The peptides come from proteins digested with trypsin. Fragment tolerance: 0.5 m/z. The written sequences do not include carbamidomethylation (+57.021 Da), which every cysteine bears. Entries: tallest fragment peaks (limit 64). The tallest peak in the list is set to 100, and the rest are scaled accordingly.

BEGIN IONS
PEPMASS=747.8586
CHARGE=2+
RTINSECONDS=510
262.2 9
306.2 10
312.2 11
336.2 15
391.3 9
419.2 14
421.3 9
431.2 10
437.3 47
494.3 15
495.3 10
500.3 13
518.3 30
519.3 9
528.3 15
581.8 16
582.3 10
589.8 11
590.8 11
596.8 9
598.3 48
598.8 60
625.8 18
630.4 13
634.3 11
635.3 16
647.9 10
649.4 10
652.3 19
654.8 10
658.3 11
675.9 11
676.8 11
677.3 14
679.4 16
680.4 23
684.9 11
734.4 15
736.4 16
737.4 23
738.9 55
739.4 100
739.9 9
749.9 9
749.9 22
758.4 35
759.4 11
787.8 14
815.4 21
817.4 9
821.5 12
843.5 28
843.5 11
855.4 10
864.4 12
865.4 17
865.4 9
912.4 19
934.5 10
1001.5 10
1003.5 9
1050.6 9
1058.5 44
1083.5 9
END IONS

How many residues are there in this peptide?
A total of 15 residues.

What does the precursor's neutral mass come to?
Computed: 1493.703 Da. Method: (m/z − 1.00728) × 2.

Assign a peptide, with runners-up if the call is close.
EAVHGSAPDIAGQDK
Match confidence: 99%

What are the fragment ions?
m/z 262.2: y2
m/z 419.2: b4-H2O
m/z 437.3: b4
m/z 494.3: b5
m/z 500.3: y5-H2O
m/z 518.3: y5
m/z 519.3: y5 isotope
m/z 598.3: y12(2+)
m/z 634.3: b7-H2O
m/z 647.9: y13(2+)
m/z 652.3: b7
m/z 738.9: parent-H2O(2+)
m/z 843.5: y8
m/z 864.4: b9
m/z 1001.5: y10
m/z 1058.5: y11

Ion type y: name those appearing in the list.
y2, y5, y8, y10, y11, y12 and y13.

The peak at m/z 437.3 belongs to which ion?
What appears at m/z 437.3 is b4, namely the first 4 residues (EAVH), charge 1+.

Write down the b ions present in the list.
b4, b5, b7 and b9.